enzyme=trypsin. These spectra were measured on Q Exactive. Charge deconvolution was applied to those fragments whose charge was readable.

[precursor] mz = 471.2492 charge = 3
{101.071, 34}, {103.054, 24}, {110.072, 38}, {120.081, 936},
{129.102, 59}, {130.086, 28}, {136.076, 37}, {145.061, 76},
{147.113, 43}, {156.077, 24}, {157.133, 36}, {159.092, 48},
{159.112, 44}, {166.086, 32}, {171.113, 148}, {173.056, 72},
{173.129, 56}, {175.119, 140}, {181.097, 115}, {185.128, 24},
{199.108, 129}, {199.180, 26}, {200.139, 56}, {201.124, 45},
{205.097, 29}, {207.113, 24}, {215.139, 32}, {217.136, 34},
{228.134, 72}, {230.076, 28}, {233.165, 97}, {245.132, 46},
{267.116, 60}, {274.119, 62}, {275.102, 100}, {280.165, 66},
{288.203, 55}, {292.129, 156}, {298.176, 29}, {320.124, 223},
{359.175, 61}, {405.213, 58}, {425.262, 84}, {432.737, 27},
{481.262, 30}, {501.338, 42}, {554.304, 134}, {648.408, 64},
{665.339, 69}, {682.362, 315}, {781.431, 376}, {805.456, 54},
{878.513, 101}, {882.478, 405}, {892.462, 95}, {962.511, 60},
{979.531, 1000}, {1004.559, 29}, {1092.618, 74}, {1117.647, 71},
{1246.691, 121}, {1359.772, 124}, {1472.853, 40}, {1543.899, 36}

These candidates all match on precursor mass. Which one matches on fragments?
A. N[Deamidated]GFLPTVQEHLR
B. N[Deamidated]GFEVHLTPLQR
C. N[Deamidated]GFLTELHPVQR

A, peptide N[Deamidated]GFLPTVQEHLR. Totals of matched b and y ions: 11 for A, 4 for B and 5 for C.

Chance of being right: 0.95
Fragment ions:
101.071: imm Q
110.072: imm H
120.081: imm F
145.061: a2
171.113: internal PT-28
173.056: b2
173.129: internal TV-28
175.119: y1
181.097: internal PT-18
199.108: internal PT
200.139: internal VQ-28
201.124: internal TV
205.097: internal GF
228.134: internal VQ
280.165: internal PTV-18
288.203: y2
292.129: a3
298.176: internal PTV
320.124: b3
425.262: y3
432.737: y7-18^2
481.262: y8-18^2
554.304: y4
665.339: y5-17
682.362: y5
781.431: y6
882.478: y7
962.511: y8-17
979.531: y8
1092.618: y9